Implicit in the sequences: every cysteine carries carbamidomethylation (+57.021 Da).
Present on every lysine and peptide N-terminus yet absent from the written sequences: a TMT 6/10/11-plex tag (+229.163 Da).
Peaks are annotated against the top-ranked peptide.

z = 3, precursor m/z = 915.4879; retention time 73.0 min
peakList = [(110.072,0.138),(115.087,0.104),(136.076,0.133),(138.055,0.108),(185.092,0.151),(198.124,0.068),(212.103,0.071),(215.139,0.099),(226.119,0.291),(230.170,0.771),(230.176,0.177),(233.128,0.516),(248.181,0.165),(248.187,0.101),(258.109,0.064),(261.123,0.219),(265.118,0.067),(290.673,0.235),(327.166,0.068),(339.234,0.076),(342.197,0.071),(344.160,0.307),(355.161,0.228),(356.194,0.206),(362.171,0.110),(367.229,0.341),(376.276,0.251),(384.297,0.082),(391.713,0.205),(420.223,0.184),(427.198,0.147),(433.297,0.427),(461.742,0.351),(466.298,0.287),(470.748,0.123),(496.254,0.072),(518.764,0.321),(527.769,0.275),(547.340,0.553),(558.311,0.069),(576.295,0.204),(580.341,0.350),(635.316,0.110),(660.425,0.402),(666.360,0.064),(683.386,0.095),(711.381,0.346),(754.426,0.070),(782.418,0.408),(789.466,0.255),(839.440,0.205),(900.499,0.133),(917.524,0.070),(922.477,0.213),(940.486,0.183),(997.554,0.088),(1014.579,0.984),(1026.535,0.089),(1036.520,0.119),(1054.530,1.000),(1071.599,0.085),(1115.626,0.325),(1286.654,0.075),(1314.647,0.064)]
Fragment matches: H immonium = 110.072, Y immonium = 136.076, int. PQ-28 = 198.124, int. NP = 212.103, int. TI = 215.139, int. PQ = 226.119, cleaved tag = 230.170, int. PY-28 = 233.128, int. QE = 258.109, int. PY = 261.123, int. YT = 265.118, b(3)^2 = 290.673, int. TPQ = 327.166, a(1) = 339.234, int. PYT-18 = 344.160, int. PQE = 355.161, b(4)^2 = 356.194, int. PYT = 362.171, b(1) = 367.229, y(1) = 376.276, b(5)^2 = 391.713, b(6)^2 = 420.223, y(2) = 433.297, b(7)-18^2 = 461.742, b(2) = 466.298, b(7)^2 = 470.748, b(8)-18^2 = 518.764, b(8)^2 = 527.769, y(3) = 547.340, y(8)^2 = 558.311, b(9)^2 = 576.295, b(3) = 580.341, y(4) = 660.425, a(4) = 683.386, b(4) = 711.381, a(5) = 754.426, b(5) = 782.418, y(5) = 789.466, b(6) = 839.440, y(6)-17 = 900.499, y(6) = 917.524, b(7)-18 = 922.477, b(7) = 940.486, y(7)-17 = 997.554, y(7) = 1014.579, a(8) = 1026.535, b(8)-18 = 1036.520, b(8) = 1054.530, y(8) = 1115.626, a(10) = 1286.654, b(10) = 1314.647
Hits:
1) HVNMAGTNPYTTITPQEINGK (secure, 99%)
Modified residues: only the fixed ones
Molecular formula: C114[13C]8H196N30[15N]2O37S
Error: +1.8 ppm
Share of listed intensity explained: 90%
Backbone bonds with an ion: 18 of 20
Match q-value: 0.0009
Protein match: Alpha-actinin-1 (ACTN1, P12814)
Position in protein: 583-603
Protein's organism: Homo sapiens
Peptide ends: one end was not made by the enzyme
Order taken from the database: T11-I13

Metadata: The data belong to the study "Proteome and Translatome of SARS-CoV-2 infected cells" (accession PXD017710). Origin (species): Homo sapiens. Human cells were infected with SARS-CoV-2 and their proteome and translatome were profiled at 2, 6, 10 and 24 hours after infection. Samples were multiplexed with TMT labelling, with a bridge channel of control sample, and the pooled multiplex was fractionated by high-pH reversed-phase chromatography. Sample conditions: run type: fraction series; material: cells; fraction: 5. The peptides come from proteins digested with trypsin. Instrument: Q Exactive HF; fragmentation: HCD.